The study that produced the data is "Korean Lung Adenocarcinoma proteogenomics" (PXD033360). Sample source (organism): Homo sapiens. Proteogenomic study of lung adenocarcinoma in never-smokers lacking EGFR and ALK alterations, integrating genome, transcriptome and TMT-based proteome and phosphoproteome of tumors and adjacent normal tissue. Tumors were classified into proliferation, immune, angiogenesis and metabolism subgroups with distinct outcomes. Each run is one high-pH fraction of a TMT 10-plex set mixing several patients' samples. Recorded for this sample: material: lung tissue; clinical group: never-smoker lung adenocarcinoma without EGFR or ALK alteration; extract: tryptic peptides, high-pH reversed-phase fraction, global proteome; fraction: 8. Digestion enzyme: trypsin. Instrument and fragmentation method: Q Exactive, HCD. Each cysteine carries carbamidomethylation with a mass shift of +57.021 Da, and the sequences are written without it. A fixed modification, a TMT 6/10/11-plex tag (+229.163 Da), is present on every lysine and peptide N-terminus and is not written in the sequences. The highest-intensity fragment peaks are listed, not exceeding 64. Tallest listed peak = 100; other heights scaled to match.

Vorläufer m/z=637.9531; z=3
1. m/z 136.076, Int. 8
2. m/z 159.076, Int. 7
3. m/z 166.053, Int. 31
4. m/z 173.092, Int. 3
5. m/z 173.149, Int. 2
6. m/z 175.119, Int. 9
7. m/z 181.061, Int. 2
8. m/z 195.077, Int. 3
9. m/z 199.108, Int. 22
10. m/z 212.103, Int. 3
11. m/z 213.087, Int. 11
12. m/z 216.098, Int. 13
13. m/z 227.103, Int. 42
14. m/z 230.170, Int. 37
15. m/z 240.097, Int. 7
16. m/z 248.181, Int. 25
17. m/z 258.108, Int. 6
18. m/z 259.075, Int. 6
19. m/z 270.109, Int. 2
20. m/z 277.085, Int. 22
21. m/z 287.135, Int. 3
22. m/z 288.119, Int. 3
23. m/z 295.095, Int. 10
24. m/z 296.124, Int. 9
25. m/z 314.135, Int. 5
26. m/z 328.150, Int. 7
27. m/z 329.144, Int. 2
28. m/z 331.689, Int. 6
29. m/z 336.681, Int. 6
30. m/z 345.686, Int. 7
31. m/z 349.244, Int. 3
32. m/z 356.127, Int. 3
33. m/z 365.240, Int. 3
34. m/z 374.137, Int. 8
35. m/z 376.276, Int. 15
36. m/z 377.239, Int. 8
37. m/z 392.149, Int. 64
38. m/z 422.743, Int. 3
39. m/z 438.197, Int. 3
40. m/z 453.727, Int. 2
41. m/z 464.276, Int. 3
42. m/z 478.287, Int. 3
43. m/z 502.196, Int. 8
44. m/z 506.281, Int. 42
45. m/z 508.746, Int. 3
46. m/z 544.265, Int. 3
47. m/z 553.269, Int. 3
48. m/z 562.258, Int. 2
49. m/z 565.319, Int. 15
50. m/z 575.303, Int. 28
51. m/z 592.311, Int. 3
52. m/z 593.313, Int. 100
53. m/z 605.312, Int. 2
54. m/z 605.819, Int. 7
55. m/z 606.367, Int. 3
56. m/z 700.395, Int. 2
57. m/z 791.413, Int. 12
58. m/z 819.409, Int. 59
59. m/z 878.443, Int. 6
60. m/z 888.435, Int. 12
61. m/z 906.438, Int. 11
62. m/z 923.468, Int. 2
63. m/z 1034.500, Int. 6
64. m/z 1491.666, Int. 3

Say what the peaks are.
ion	m/z
y_1	166.053
y_2	295.095
y_3	392.149
b_1	377.239
b_2	506.281
b_3	593.313
b_5	819.409
b_6	906.438
b_7	1034.500
y_2-H2O	277.085
y_3-CH4SO	328.150
y_3-H2O	374.137
y_4-H2O	502.196
b_3-H2O	575.303
b_6-H2O	888.435
a_1	349.244
a_2	478.287
a_3	565.319
a_5	791.413
a_6	878.443
internal AS	159.076
internal PE-CO	199.108
internal SQ	216.098
internal PE	227.103
internal EQ-H2O	240.097
internal EQ	258.108
internal SAE-H2O	270.109
internal SQA	287.135
internal SAE	288.119
internal ESP-H2O	296.124
internal ESP	314.135
internal AEQ	329.144
cleaved tag	230.170

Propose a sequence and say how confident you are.
FESPESQASAEQPEM[Oxidation] (confidence 99%)

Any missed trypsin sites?
Missed cleavages: none.

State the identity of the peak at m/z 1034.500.
The peak at m/z 1034.500 is assigned to b_7, which represents the first 7 residues (FESPESQ), charge 1+.